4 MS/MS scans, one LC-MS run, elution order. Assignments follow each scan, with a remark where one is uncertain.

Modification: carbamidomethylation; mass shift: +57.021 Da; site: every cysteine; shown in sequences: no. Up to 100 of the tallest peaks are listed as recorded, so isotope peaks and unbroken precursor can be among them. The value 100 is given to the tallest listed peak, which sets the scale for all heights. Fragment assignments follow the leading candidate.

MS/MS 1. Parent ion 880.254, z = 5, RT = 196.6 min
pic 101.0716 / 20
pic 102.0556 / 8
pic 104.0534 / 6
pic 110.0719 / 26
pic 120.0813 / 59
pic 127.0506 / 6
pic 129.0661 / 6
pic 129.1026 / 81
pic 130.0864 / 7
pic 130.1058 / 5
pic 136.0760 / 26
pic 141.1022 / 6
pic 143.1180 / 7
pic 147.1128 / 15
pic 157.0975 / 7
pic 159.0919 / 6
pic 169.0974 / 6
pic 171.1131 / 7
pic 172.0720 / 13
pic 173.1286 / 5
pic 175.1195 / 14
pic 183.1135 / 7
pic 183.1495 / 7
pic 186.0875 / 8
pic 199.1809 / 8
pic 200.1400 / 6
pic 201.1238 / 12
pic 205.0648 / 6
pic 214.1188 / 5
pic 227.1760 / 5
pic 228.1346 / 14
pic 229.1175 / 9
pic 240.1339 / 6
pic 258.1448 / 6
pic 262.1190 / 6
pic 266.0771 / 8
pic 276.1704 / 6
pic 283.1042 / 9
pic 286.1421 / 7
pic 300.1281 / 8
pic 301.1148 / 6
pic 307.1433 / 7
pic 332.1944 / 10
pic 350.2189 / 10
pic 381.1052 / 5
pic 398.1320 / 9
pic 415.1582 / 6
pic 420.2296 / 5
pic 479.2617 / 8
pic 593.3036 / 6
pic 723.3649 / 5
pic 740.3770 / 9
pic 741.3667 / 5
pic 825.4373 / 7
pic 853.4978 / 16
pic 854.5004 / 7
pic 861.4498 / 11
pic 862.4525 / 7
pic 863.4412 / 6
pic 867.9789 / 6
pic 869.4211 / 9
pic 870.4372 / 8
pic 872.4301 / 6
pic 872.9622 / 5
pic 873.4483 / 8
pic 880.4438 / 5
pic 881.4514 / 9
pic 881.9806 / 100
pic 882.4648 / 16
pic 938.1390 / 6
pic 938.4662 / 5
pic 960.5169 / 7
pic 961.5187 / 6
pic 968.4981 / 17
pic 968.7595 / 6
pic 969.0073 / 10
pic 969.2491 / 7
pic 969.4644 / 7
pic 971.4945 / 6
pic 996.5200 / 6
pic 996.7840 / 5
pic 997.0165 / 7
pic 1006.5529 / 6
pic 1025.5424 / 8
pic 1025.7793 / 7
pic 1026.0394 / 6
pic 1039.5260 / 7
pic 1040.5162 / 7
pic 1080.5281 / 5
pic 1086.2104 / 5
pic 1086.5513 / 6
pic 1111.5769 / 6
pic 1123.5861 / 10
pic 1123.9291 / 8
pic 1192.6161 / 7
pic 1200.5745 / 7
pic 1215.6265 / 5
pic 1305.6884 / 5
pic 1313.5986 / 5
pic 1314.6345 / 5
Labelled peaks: 147.1128 (y_1); 332.1944 (y_3); 479.2617 (y_4); 240.1339 (y_4²⁺); 593.3036 (y_5); 740.3770 (y_6); 869.4211 (y_7); 968.4981 (y_8); 1039.5260 (y_9); 1313.5986 (y_11); 172.0720 (b_2); 300.1281 (b_3); 415.1582 (b_4); 129.1026 (y_1-H2O); 130.0864 (y_1-NH3); 258.1448 (y_2-NH3); 283.1042 (b_3-NH3); 398.1320 (b_4-NH3); 228.1346 (int(GVA)); 286.1421 (int(DLG)); 301.1148 (int(GQD)); 350.2189 (int(HVL)); 101.0716 (Imm-Q); 102.0556 (Imm-E); 110.0719 (Imm-H); 120.0813 (Imm-F); 130.1058 (y_1-H2O M+1)
Best match: NGQDLGVAFKISKEVLAGRPLFPHVLCHNCAVEFNFGQK, fairly high, 90%
Calculated monoisotopic mass: 4396.2361 Da
Protein match: Heterogeneous nuclear ribonucleoprotein U (HNRNPU, Q00839)

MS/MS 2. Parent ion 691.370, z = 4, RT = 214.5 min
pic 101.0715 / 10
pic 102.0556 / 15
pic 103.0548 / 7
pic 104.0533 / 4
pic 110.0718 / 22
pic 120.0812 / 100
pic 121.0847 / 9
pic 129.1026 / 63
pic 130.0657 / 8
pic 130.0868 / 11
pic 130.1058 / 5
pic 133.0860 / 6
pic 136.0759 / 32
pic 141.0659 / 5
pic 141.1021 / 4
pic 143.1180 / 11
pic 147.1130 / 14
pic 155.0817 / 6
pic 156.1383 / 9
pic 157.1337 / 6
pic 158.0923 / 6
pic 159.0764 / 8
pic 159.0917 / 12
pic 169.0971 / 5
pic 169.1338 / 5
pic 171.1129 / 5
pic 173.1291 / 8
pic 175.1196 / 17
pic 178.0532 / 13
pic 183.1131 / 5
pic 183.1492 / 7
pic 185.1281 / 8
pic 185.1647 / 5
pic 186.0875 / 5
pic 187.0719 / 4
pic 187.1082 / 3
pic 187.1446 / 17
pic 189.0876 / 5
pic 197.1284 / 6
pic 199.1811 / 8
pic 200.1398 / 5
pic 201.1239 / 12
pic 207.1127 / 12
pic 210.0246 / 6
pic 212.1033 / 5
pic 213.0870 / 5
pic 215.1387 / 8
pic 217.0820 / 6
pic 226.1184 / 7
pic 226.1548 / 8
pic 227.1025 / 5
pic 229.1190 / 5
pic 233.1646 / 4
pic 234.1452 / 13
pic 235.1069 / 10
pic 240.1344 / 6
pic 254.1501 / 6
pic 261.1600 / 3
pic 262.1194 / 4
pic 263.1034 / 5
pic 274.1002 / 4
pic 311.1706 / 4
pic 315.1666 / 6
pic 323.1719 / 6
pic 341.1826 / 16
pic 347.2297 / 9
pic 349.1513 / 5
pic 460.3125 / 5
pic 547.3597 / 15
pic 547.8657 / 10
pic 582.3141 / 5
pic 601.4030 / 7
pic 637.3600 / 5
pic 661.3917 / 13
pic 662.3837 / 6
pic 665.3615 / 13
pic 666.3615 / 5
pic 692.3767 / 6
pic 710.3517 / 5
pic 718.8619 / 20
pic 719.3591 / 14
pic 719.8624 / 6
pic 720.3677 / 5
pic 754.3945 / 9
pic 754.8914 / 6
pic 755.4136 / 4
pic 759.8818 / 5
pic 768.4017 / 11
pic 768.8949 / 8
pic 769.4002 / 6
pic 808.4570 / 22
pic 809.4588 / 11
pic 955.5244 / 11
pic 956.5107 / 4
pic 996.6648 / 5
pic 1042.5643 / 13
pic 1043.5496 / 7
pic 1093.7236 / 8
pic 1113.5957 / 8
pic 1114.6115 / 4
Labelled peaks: 147.1130 (y_1); 234.1452 (y_2); 347.2297 (y_3); 460.3125 (y_4); 661.3917 (y_6); 808.4570 (y_7); 955.5244 (y_8); 1042.5643 (y_9); 1113.5957 (y_10); 226.1548 (b_2); 341.1826 (b_3); 665.3615 (b_6); 582.3141 (b_11²⁺); 718.8619 (b_14²⁺); 768.4017 (b_15²⁺); 129.1026 (y_1-H2O); 130.0868 (y_1-NH3); 323.1719 (b_3-H2O); 710.3517 (b_14-NH3²⁺); 759.8818 (b_15-NH3²⁺); 315.1666 (int(NSL)); 349.1513 (int(FNS)); 102.0556 (Imm-E); 120.0812 (Imm-F); 121.0847 (Imm-F M+1); 130.1058 (y_1-H2O M+1); 666.3615 (b_6 M+1); 719.3591 (b_14²⁺ M+1); 719.8624 (b_14²⁺ M+2); 720.3677 (b_14²⁺ M+3); 809.4588 (y_7 M+1)
Best match: KPDPNIKNNAASEGVLASFFNSLLSK isolated at M+1, fairly high, 90%
Calculated monoisotopic mass: 2760.4446 Da
Protein match: Cytoplasmic dynein 1 light intermediate chain 2 (DYNC1LI2, O43237)

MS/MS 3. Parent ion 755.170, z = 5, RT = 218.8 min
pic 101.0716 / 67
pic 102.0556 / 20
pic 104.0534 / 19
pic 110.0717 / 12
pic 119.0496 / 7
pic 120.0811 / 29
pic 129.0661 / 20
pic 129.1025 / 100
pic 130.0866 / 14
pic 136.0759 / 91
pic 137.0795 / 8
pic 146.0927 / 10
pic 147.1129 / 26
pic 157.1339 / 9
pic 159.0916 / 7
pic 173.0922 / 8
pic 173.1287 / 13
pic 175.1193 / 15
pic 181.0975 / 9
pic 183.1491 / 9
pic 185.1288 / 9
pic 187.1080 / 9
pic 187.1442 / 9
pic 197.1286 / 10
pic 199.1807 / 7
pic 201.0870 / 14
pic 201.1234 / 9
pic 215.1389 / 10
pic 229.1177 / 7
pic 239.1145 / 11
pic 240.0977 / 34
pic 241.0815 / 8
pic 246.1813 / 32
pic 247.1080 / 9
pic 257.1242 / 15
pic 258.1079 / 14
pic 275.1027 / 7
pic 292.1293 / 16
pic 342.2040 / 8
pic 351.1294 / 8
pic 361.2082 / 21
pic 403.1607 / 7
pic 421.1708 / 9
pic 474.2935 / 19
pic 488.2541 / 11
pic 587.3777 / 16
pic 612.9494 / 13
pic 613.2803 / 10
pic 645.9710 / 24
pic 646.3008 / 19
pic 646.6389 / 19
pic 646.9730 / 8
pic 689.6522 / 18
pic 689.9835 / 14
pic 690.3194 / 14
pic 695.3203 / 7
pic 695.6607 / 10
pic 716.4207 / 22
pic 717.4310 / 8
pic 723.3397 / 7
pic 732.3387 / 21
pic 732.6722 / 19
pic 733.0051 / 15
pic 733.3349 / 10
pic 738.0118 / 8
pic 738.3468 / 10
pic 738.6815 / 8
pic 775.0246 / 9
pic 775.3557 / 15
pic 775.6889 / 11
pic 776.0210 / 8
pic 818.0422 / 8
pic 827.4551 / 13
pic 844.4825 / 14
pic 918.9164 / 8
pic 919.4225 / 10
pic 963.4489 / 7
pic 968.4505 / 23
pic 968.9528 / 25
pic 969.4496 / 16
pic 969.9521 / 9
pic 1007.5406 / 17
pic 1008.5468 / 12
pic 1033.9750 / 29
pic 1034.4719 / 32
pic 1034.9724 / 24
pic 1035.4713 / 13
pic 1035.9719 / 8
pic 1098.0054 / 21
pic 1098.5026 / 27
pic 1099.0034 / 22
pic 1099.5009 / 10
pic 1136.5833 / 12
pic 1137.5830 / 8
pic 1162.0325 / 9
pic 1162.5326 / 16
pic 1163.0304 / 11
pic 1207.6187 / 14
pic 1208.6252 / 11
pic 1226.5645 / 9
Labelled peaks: 147.1129 (y_1); 246.1813 (y_2); 361.2082 (y_3); 474.2935 (y_4); 587.3777 (y_5); 716.4207 (y_6); 844.4825 (y_7); 1007.5406 (y_8); 1136.5833 (y_9); 1207.6187 (y_10); 488.2541 (b_4); 918.9164 (b_15²⁺); 612.9494 (b_15³⁺); 968.4505 (b_16²⁺); 645.9710 (b_16³⁺); 1033.9750 (b_17²⁺); 689.6522 (b_17³⁺); 1098.0054 (b_18²⁺); 732.3387 (b_18³⁺); 1162.0325 (b_19²⁺); 775.0246 (b_19³⁺); 129.1025 (y_1-H2O); 130.0866 (y_1-NH3); 827.4551 (y_7-NH3); 157.1339 (int(LA-CO)); 173.0922 (int(AE-CO)); 185.1288 (int(LA)); 201.0870 (int(AE)); 201.1234 (int(LD-CO)); 229.1177 (int(LD)); 240.0977 (int(EQ-H2O)); 257.1242 (int(QQ)); 258.1079 (int(EQ)); 292.1293 (int(YQ)); 342.2040 (int(LLD)); 403.1607 (int(EYQ-H2O)); 421.1708 (int(EYQ)); 101.0716 (Imm-Q); 102.0556 (Imm-E); 104.0534 (Imm-M); 136.0759 (Imm-Y); 137.0795 (Imm-Y M+1); 613.2803 (b_15³⁺ M+1); 646.3008 (b_16³⁺ M+1); 646.6389 (b_16³⁺ M+2); 646.9730 (b_16³⁺ M+3); 689.9835 (b_17³⁺ M+1); 690.3194 (b_17³⁺ M+2); 732.6722 (b_18³⁺ M+1); 733.0051 (b_18³⁺ M+2); 733.3349 (b_18³⁺ M+3); 775.3557 (b_19³⁺ M+1); 775.6889 (b_19³⁺ M+2); 776.0210 (b_19³⁺ M+3); 919.4225 (b_15²⁺ M+1); 968.9528 (b_16²⁺ M+1); 969.4496 (b_16²⁺ M+2); 969.9521 (b_16²⁺ M+3); 1008.5468 (y_8 M+1); 1034.4719 (b_17²⁺ M+1); 1034.9724 (b_17²⁺ M+2); 1035.4713 (b_17²⁺ M+3); 1098.5026 (b_18²⁺ M+1); 1099.0034 (b_18²⁺ M+2); 1099.5009 (b_18²⁺ M+3); 1137.5830 (y_9 M+1); 1162.5326 (b_19²⁺ M+1); 1163.0304 (b_19²⁺ M+2); 1208.6252 (y_10 M+1)
Best match: KMLDAKEQEMTEMRDVMQQQLAEYQELLDVK isolated at M+1, fairly high, 90%
Calculated monoisotopic mass: 3769.8035 Da
Protein match: Lamin-B2 (LMNB2, Q03252)

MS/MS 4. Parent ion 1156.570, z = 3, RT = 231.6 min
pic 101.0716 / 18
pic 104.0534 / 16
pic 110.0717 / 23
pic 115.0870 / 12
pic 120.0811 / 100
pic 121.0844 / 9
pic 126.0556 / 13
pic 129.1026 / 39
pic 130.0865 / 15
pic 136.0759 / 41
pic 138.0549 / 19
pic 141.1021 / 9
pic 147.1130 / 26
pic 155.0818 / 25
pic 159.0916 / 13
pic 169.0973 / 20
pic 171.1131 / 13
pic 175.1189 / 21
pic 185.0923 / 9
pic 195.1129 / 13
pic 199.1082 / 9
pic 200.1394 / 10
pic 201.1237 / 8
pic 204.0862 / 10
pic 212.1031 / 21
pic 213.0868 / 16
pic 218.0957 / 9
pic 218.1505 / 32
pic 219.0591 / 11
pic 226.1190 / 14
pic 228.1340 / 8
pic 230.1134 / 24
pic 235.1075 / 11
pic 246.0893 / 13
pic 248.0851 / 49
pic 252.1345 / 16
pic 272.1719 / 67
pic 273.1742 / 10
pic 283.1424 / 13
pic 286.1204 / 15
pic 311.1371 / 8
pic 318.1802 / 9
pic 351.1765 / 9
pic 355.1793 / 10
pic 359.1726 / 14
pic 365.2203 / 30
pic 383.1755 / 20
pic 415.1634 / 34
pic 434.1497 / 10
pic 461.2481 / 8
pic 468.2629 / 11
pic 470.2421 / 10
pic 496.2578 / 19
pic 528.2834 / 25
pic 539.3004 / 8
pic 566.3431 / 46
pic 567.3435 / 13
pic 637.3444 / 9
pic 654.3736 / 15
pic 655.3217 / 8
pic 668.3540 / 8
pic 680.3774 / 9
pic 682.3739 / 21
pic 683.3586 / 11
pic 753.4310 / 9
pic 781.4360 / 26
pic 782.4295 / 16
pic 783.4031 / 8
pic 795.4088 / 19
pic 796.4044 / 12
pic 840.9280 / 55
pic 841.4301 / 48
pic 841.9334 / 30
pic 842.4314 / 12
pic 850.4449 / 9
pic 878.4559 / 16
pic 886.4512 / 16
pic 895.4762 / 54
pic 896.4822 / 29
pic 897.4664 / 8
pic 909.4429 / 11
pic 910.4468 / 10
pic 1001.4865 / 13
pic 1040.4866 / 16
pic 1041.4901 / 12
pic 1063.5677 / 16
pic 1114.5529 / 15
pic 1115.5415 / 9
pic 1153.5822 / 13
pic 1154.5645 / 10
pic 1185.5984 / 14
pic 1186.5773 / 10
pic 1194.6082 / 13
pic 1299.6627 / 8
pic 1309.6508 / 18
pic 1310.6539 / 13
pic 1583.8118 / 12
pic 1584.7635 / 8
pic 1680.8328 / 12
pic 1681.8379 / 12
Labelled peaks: 147.1130 (y_1); 218.1505 (y_2); 365.2203 (y_3); 528.2834 (y_4); 886.4512 (y_7); 1001.4865 (y_8); 1114.5529 (y_9); 1185.5984 (y_10); 1583.8118 (y_14); 1680.8328 (y_15); 840.9280 (y_15²⁺); 171.1131 (b_2); 318.1802 (b_3); 682.3739 (b_6); 781.4360 (b_7); 895.4762 (b_8); 1063.5677 (b_10); 1194.6082 (b_11); 1309.6508 (b_12); 655.3217 (b_12²⁺); 129.1026 (y_1-H2O); 130.0865 (y_1-NH3); 200.1394 (y_2-H2O); 201.1237 (y_2-NH3); 783.4031 (y_14-H2O²⁺); 878.4559 (b_8-NH3); 654.3736 (a_6); 141.1021 (int(PA-CO)); 155.0818 (int(PG)); 169.0973 (int(PA)); 195.1129 (int(PP)); 199.1082 (int(TP)); 212.1031 (int(NP)); 218.0957 (int(NM-CO)); 228.1340 (int(IN)); 230.1134 (int(TQ)); 246.0893 (int(NM)); 252.1345 (int(PPG)); 283.1424 (int(NPA)); 286.1204 (int(PGM)); 311.1371 (int(YF)); 351.1765 (int(NHV)); 359.1726 (int(NML)); 383.1755 (int(PPGM)); 415.1634 (int(PAMD)); 470.2421 (int(PGMLA)); 496.2578 (int(PPGML)); 101.0716 (Imm-Q); 104.0534 (Imm-M); 110.0717 (Imm-H); 120.0811 (Imm-F); 136.0759 (Imm-Y); 121.0844 (Imm-F M+1); 841.4301 (y_15²⁺ M+1); 841.9334 (y_15²⁺ M+2); 842.4314 (y_15²⁺ M+3); 896.4822 (b_8 M+1); 1310.6539 (b_12 M+1); 1681.8379 (y_15 M+1)
Best match: LGFINHVNPAMDFTQTPPGMLALDNMLYFAK isolated at M+1, medium, 75%; or LGFINHVNPAMDFTQ[Deamidated]TPPGMLALDNMLYFAK, very low, 15%
Protein match: Engulfment and cell motility protein 1 (ELMO1, Q92556)

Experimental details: The sample is from Homo sapiens. Conditions of this sample: material: peripheral blood mononuclear cells; treatment: inflammatory stimulation plus dexamethasone; extract: nuclear proteins; method: Q Exactive LC-MS/MS. Protein cleavage by trypsin. Precursor fragmentation: HCD.